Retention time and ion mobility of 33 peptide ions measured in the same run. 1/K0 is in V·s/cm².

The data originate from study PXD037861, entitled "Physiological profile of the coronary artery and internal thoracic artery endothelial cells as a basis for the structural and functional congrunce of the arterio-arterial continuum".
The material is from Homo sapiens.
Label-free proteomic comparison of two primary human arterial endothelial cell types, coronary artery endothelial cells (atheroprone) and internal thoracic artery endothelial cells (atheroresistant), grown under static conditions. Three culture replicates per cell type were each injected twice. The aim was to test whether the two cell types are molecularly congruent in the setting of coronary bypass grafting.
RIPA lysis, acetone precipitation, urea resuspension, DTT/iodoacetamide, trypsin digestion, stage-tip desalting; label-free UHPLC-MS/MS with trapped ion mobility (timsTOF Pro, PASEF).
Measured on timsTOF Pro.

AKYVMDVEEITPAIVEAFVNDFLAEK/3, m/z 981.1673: 47.2 min, 1/K0 1.074
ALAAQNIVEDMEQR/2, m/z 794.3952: 28.0 min, 1/K0 1.071
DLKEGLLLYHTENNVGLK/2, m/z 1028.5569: 27.7 min, 1/K0 1.209
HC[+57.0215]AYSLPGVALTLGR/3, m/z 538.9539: 28.6 min, 1/K0 0.877
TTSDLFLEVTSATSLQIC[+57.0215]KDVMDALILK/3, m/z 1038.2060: 47.2 min, 1/K0 1.100
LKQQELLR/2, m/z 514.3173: 10.1 min, 1/K0 0.889
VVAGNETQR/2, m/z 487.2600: 8.7 min, 1/K0 0.859
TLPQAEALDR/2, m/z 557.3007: 14.7 min, 1/K0 0.886
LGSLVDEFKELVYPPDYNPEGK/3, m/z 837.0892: 39.1 min, 1/K0 0.978
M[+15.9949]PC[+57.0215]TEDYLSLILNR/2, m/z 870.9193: 37.2 min, 1/K0 1.112
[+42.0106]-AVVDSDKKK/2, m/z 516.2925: 9.8 min, 1/K0 0.888
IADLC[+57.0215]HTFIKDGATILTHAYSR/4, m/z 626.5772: 32.8 min, 1/K0 0.916
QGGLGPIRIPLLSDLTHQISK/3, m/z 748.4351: 38.1 min, 1/K0 1.005
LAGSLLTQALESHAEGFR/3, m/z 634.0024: 32.2 min, 1/K0 0.912
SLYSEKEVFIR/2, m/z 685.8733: 19.6 min, 1/K0 1.027
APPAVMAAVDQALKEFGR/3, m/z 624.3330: 42.9 min, 1/K0 0.972
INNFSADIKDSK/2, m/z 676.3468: 12.6 min, 1/K0 1.016
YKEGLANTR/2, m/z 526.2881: 9.8 min, 1/K0 0.861
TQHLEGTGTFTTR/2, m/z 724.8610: 11.0 min, 1/K0 0.994
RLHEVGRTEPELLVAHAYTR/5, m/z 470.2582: 16.9 min, 1/K0 0.860
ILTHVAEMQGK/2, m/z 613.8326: 11.2 min, 1/K0 0.949
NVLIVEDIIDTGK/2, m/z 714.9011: 33.9 min, 1/K0 1.030
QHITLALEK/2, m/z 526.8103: 14.5 min, 1/K0 0.890
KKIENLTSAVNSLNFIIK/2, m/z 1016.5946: 30.8 min, 1/K0 1.225
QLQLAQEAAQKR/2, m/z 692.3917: 11.8 min, 1/K0 1.019
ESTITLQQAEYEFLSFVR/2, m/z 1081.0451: 46.7 min, 1/K0 1.220
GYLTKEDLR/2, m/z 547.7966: 11.6 min, 1/K0 0.910
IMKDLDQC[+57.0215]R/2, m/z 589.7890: 9.0 min, 1/K0 0.924
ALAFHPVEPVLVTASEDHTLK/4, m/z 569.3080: 27.5 min, 1/K0 0.922
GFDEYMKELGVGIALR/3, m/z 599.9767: 36.9 min, 1/K0 0.887
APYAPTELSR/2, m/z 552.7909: 14.1 min, 1/K0 0.910
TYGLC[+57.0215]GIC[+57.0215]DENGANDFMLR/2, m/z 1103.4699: 30.8 min, 1/K0 1.214
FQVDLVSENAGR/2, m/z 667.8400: 21.9 min, 1/K0 0.967